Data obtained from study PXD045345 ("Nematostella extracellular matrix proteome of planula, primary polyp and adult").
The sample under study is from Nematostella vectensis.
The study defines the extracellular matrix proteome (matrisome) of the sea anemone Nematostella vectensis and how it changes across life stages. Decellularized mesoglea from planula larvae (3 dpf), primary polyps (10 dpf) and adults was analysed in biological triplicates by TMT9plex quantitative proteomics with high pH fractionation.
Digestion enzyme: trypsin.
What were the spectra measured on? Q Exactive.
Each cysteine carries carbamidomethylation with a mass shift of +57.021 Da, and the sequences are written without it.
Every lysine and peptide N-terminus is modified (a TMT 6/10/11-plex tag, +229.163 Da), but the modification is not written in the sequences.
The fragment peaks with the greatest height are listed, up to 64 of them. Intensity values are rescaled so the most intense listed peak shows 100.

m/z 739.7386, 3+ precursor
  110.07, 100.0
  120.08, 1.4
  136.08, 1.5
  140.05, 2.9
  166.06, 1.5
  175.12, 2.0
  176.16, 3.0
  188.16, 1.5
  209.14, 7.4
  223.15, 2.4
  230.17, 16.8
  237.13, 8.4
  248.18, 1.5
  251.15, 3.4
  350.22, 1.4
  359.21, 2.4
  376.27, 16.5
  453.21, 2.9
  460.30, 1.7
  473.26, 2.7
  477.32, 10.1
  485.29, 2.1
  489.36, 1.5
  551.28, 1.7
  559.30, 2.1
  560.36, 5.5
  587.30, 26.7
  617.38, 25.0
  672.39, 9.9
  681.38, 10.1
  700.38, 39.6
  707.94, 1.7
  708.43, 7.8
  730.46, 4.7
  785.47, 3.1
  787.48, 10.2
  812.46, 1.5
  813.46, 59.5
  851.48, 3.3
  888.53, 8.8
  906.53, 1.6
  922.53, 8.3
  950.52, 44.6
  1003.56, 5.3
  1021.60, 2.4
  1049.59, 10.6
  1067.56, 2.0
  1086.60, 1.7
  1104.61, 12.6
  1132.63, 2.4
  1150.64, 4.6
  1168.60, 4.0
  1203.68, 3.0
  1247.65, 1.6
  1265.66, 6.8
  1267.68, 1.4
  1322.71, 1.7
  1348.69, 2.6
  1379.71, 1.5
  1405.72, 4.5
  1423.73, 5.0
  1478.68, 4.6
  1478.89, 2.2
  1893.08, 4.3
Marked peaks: 110.07 (imm. H); 209.14 (internal HV-CO); 223.15 (internal LH-CO); 230.17 (whole tag); 237.13 (internal HV); 251.15 (internal LH); 350.22 (internal LHV); 359.21 (b(1)); 376.27 (y(1)); 453.21 (internal HVTD); 460.30 (y(2)-NH3); 473.26 (b(2)); 477.32 (y(2)); 559.30 (a(3)); 560.36 (y(3)-CH4SO); 587.30 (b(3)); 617.38 (y(4)-CH4SO); 672.39 (a(4)); 681.38 (y(4)); 700.38 (b(4)); 730.46 (y(5)-CH4SO); 785.47 (a(5)); 787.48 (y(6)-CH4SO); 813.46 (b(5)); 851.48 (y(6)); 888.53 (y(7)-CH4SO); 922.53 (a(6)); 950.52 (b(6)); 1003.56 (y(8)-CH4SO); 1021.60 (a(7)); 1049.59 (b(7)); 1067.56 (y(8)); 1104.61 (y(9)-CH4SO); 1132.63 (b(8)-H2O); 1150.64 (b(8)); 1168.60 (y(9)); 1203.68 (y(10)-CH4SO); 1247.65 (b(9)-H2O); 1265.66 (b(9)); 1267.68 (y(10)); 1405.72 (b(11)-H2O); 1423.73 (b(11))
Rank 1: ENNILHVTDTGIGM[Oxidation]TK
Probability correct: 99%
Calculated monoisotopic mass: 2216.1877 Da; Precursor mass error: +2.8 ppm; Cleavages seen: 14 of 15; Taxon: Nematostella vectensis; Precursor neutral mass: 2216.194 Da; Stretches of unproven order: G13-M14